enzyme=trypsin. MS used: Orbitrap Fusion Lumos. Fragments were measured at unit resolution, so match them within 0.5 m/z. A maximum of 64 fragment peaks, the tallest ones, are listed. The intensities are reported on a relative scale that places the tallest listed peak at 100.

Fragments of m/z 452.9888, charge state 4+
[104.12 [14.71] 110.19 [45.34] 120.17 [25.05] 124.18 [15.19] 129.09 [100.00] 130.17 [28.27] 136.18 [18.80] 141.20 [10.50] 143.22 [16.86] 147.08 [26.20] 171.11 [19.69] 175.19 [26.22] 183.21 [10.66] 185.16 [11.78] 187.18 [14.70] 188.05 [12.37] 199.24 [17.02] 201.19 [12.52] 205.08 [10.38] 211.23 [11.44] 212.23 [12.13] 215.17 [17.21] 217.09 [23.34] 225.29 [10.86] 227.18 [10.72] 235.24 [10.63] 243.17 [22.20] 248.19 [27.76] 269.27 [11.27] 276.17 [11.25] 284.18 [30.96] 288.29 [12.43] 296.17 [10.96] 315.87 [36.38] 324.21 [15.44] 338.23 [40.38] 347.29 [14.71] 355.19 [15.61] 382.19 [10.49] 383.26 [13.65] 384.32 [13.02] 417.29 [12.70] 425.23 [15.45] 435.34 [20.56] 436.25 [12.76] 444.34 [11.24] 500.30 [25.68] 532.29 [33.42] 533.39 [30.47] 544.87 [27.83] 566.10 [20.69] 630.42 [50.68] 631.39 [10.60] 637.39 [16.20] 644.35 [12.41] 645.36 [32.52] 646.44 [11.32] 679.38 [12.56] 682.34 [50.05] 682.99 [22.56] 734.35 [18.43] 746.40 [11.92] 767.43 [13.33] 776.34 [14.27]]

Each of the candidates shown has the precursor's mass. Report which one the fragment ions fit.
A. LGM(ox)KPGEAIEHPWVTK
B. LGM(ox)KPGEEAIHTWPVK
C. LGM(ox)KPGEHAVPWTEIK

LGM(ox)KPGEAIEHPWVTK, listed as A.

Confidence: 0.99
Fragment ions:
147.08: y1
248.19: y2
347.29: y3
630.42: y5
315.87: y5^2
767.43: y6
682.34: y12^2
746.40: y13^2
171.11: b2
129.09: y1-H2O
110.19: immonium H
631.39: y5+i